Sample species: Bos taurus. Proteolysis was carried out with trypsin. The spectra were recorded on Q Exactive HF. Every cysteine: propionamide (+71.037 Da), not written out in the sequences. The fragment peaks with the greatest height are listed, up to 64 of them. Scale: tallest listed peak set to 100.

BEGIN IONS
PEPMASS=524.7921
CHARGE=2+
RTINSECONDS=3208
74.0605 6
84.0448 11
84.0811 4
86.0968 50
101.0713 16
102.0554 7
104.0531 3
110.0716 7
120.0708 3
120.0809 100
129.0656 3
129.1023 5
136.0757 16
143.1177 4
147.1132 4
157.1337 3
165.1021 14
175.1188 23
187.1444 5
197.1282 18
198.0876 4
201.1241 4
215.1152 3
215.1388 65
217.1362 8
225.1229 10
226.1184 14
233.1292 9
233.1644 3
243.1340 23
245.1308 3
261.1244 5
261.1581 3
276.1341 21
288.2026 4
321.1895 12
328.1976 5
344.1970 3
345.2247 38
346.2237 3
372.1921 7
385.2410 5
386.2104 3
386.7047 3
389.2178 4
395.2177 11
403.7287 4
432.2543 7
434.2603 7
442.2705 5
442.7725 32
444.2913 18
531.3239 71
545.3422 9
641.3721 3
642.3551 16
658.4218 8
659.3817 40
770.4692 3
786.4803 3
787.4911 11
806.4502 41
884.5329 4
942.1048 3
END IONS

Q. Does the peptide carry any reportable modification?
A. Nope.

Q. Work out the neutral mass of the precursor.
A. Applying (m/z − 1.00728) × 2 yields 1047.570 Da.

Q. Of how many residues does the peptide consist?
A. Residue count: 9.

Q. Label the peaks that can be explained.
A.
120.0809	F immonium
531.3239	y5
215.1388	a2
86.0968	L/I immonium
806.4502	y7
659.3817	y6
345.2247	y3
175.1188	y1
243.1340	b2
276.1341	int(FQ)
444.2913	y4
101.0713	Q immonium
642.3551	y6-NH3
321.1895	y6-H2O 2+
84.0448	E-H2O immonium
395.2177	y7-NH3 2+
225.1229	b2-H2O
372.1921	b3-H2O
102.0554	a1
328.1976	y3-NH3
389.2178	int(LFQ)
288.2026	y2
403.7287	y7 2+
641.3721	y6-H2O
233.1644	int(LF-CO)
261.1581	int(LF)

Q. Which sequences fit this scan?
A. ELFQSVGIR
Match probability: 99%
Likely co-fragmented peptide: YPQLLSGIR/2 at m/z 523.80, with b2 261.1244, y4 432.2543, y5 545.3422, y6 658.4218, y7 786.4803